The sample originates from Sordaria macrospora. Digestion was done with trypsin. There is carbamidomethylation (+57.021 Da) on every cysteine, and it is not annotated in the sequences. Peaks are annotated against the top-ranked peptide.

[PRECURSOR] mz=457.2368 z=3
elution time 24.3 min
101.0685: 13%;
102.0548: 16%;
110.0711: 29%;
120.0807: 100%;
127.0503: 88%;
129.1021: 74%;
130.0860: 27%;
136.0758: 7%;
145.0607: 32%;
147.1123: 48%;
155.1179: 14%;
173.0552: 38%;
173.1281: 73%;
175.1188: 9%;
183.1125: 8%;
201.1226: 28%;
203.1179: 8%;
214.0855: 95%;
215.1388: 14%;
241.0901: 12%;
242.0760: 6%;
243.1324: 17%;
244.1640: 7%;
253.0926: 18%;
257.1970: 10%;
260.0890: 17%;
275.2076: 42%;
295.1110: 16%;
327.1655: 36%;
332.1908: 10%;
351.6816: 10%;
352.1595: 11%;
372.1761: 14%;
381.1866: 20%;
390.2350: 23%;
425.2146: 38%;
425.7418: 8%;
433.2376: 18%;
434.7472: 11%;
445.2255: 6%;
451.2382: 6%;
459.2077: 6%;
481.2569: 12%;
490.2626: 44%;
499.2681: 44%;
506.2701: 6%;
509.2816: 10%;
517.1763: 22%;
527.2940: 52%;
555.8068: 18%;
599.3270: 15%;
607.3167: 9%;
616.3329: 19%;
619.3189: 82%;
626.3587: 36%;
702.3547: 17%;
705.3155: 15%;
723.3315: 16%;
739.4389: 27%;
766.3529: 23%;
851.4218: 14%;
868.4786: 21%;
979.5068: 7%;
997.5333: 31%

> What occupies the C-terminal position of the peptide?
K, lysine.

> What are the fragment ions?
  147.11 y1 +K
  275.21 y2 +K
  390.24 y3 +N[+0.9840]
  527.29 y4 +H
  626.36 y5 +V
  739.44 y6 +L
  868.48 y7 +E
  434.75 y7²⁺
  997.53 y8 +E
  499.27 y8²⁺
  555.81 y9²⁺ +L
  599.33 y10²⁺ +S
  173.06 b2 +GD
  260.09 b3 +S
  129.10 y1-H2O
  130.09 y1-NH3
  257.20 y2-H2O
  509.28 y4-H2O
  425.74 y7-H2O²⁺
  979.51 y8-H2O
  490.26 y8-H2O²⁺
  242.08 b3-H2O
  145.06 a2
  451.24 parent-H2O³⁺
  352.16 internal-VHN[+0.9840]
  372.18 internal-LEE
  381.19 internal-HN[+0.9840]K
  459.21 internal-SLEE
  102.05 Imm-E
  110.07 Imm-H

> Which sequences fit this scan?
GDSLEELVHN[+0.9840]KK
Assignment confidence: 99%
Alternative assignments: nothing close

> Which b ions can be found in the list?
b2 and b3.

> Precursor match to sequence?
The calculated m/z is 457.2368, so the error is 0.0 ppm.

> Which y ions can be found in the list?
y1, y2, y3, y4, y5, y6, y7, y8, y9 and y10.